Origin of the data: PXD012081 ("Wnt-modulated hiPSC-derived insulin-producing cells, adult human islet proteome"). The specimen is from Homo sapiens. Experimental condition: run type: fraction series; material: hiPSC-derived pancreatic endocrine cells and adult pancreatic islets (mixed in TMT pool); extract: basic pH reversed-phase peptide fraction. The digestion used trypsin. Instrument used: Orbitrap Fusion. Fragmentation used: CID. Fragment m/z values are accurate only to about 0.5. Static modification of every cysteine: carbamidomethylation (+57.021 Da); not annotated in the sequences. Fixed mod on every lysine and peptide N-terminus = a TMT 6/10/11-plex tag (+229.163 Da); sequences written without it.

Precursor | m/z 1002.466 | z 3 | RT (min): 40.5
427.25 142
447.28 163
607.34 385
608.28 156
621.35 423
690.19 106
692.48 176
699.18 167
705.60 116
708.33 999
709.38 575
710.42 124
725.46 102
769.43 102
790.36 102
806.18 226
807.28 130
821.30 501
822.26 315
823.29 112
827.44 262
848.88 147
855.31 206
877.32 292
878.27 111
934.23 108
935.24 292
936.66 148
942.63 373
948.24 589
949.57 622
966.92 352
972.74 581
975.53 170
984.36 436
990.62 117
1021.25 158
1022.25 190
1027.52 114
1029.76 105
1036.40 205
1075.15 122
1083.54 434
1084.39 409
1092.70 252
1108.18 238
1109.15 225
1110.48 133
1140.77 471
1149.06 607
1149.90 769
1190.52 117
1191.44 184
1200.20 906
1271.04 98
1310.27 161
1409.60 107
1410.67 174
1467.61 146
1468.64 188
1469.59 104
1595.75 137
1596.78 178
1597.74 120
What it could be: {"GGSCSQAACSN[+0.9840]SAQGSDESLITCKA": 0.65, "GGSCSQAACSNSAQGSDESLITCKA isolated at M+1": 0.15, "GGSCSQAACSNSAQ[+0.9840]GSDESLITCKA": 0.10, "GGSCSQ[+0.9840]AACSNSAQGSDESLITCKA": 0.05}
Protein: HLA class I histocompatibility antigen, C alpha chain (HLA-C, P10321) | Protein positions: 342-366 | Observed mass: 3004.376 Da
Identified fragments, taking the likeliest candidate:
y2+: 447.28
y3+: 607.34
y4+: 708.33
y5+: 821.30
y6+: 934.23
y7+: 1021.25
y11+: 1409.60
y12++: 769.43
y14++: 848.88
y16++: 949.57
y17++: 1029.76
b6+: 806.18
b7+: 877.32
b8+: 948.24
b9+: 1108.18
b11+: 1310.27
b12++: 699.18
b13+: 1468.64
b15++: 827.44
b19++: 1036.40
b20++: 1092.70
b21++: 1149.90
b22++: 1200.20
b19-H2O++: 1027.52
b23-H2O++: 1271.04
y4-H2O+ or b12-H2O++: 690.19
y3+ isotope: 608.28
y4+ isotope: 709.38
b6+ isotope: 807.28
y5+ isotope: 822.26
b7+ isotope: 878.27
b13+ isotope: 1469.59